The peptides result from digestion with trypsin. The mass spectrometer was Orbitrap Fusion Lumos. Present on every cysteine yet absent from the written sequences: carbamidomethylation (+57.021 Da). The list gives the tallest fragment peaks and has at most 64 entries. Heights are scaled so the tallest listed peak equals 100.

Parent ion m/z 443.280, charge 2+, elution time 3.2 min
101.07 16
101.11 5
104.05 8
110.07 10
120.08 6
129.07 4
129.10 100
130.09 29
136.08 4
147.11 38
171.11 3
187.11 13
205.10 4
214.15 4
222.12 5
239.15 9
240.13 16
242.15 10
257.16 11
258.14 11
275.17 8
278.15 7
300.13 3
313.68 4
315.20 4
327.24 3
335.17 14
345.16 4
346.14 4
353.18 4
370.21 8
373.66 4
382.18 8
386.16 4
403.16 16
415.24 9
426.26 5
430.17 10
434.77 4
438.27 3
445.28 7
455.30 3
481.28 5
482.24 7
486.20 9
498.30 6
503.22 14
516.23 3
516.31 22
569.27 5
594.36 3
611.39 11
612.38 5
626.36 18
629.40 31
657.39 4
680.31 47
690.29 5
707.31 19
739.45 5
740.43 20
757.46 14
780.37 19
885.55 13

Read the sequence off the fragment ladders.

Precursor m/z 443.280 at 2+ works out to 884.545 Da neutral mass.

y series from the C-terminal end, starting value H2O + H+ (19.018):
y1 147.11: +128.09 = K
y2 275.17: +128.06 = Q
y4 445.28: +170.11 = a gap that could be A + V, or G + L/I
y5 516.31: +71.03 = A
y6 629.40: +113.09 = L/I
y7 757.46: +128.06 = Q
Step from the final y ion to the whole peptide (MH+): 128.09 = K

From the N-terminus, the b series, with one proton (1.007) as its origin:
b2 257.16: +256.15 = a gap that could be K + Q
b(n) 498.30: +241.14 = a gap that could be L/I + Q
b(n) 611.39: +113.09 = L/I
b(n) 739.45: +128.06 = Q
Taking water and the last b ion from MH+ leaves 128.09 = K

b 498.30 plus y 445.28 differs from the neutral mass plus two protons by 57.02 = G

The spectrum is assigned to KQIAGLQK, calculated mass 884.544 Da. Telling L from I takes more than these masses.

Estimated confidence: near certain, 99%
Marked peaks:
101.07 imm. Q
101.11 a1
129.10 y1-H2O
130.09 y1-NH3
147.11 y1
239.15 b2-H2O
240.13 b2-NH3
242.15 internal IAG
257.16 b2
258.14 y2-NH3
275.17 y2
315.20 y6^2
370.21 internal QIAG
434.77 parent-NH3^2
445.28 y4
481.28 b5-NH3
498.30 b5
516.31 y5
594.36 b6-NH3
611.39 b6
612.38 y6-NH3
629.40 y6
739.45 b7
740.43 y7-NH3
757.46 y7
885.55 parent